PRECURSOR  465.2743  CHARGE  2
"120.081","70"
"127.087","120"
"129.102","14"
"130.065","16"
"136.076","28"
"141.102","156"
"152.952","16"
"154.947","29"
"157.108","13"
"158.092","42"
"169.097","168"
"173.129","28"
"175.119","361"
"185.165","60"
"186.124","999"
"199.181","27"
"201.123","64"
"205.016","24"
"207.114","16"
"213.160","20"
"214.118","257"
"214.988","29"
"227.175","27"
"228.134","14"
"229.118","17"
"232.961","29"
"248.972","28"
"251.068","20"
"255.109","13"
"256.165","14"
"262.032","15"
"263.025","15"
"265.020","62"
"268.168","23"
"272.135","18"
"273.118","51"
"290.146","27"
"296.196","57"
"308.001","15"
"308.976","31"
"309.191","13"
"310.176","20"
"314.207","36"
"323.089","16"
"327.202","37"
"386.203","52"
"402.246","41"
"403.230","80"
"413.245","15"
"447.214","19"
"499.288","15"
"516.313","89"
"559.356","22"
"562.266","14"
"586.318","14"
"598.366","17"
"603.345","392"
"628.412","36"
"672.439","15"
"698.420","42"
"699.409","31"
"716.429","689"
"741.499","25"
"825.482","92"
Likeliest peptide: NVLSLLDR (prob. 0.99)
Formula: C40H72N12O13; Calculated monoisotopic mass: 928.5342 Da; Precursor error: -0.1 ppm; Matched intensity: 74%; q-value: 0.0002; Precursor neutral mass: 928.534 Da; Order not shown by the fragments: N1-V2
Peak identities: 157.108 is y1-H2O | 158.092 is y1-NH3 | 173.129 is internal LS-CO | 175.119 is y1 | 185.165 is internal VL-CO | 186.124 is a2 | 199.181 is internal LL-CO | 201.123 is internal LS | 213.160 is internal VL | 214.118 is b2 | 227.175 is internal LL | 229.118 is internal LD | 272.135 is y2-H2O | 273.118 is y2-NH3 | 290.146 is y2 | 296.196 is internal LSL-H2O | 309.191 is b3-H2O | 310.176 is b3-NH3 | 314.207 is internal LSL | 327.202 is b3 | 386.203 is y3-NH3 | 403.230 is y3 | 499.288 is y4-NH3 | 516.313 is y4 | 586.318 is y5-NH3 | 603.345 is y5 | 698.420 is y6-H2O | 699.409 is y6-NH3 | 716.429 is y6

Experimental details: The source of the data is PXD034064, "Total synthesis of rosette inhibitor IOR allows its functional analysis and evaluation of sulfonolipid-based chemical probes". Peptides were generated by digestion with trypsin.